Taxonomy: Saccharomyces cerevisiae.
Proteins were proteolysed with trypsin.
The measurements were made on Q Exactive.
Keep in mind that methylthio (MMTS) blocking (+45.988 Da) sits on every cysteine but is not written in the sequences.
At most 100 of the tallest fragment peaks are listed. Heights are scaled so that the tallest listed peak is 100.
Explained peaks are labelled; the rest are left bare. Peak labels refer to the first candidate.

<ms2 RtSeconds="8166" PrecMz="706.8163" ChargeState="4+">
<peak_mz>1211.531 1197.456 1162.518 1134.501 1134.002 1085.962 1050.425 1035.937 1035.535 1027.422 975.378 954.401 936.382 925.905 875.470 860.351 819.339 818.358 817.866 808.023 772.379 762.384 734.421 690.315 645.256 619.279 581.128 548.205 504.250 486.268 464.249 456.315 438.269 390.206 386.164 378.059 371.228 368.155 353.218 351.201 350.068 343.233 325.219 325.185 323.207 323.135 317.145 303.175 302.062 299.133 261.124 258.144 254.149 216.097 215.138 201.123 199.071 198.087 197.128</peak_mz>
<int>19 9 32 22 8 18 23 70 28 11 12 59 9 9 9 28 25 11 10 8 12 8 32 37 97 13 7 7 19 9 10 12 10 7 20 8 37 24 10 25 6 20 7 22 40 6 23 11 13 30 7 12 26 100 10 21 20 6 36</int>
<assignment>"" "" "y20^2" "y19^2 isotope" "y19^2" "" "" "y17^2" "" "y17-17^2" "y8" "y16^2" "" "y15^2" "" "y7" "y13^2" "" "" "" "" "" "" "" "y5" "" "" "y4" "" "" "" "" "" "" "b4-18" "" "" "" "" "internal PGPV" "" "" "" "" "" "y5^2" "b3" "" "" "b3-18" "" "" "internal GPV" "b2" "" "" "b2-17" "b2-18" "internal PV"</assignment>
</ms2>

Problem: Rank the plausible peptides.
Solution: TNTSPGPVYGNVCRPFLDNTPSHCR, secure, 99%

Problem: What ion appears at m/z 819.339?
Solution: m/z 819.339 is y13^2: the last 13 residues (CRPFLDNTPSHCR), charge 2+.

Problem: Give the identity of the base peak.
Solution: The ion b2 gives the peak at m/z 216.097; it corresponds to the first 2 residues (TN), charge 1+.

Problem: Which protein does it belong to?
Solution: D-arabinono-1,4-lactone oxidase (ALO1, P54783), residues 375 to 399.

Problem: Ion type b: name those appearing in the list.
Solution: b2 and b3.